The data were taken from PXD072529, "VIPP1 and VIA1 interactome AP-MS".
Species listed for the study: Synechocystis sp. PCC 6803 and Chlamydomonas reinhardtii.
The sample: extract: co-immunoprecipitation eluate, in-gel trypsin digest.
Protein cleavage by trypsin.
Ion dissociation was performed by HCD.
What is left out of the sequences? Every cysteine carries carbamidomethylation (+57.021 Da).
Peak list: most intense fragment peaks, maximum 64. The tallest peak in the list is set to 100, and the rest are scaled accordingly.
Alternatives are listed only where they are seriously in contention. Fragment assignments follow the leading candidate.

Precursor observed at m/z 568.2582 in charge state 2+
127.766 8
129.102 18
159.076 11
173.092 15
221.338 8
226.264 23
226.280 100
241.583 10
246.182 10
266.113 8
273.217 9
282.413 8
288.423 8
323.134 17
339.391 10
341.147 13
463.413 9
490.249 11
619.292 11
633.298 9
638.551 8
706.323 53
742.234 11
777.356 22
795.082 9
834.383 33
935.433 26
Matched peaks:
129.102,y1-H2O+
159.076,internal TG
173.092,a2+
246.182,y2+
341.147,b4-H2O+
490.249,y4+
619.292,y5+
706.323,y6+
777.356,y7+
834.383,y8+
935.433,y9+
Likeliest peptide: EATGASEEDVK (firm)
PTMs: none
Precursor error: -1.9 ppm
Explained intensity: 47%
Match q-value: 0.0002
Stretches of unproven order: E1-A2, E8-D9, V10-K11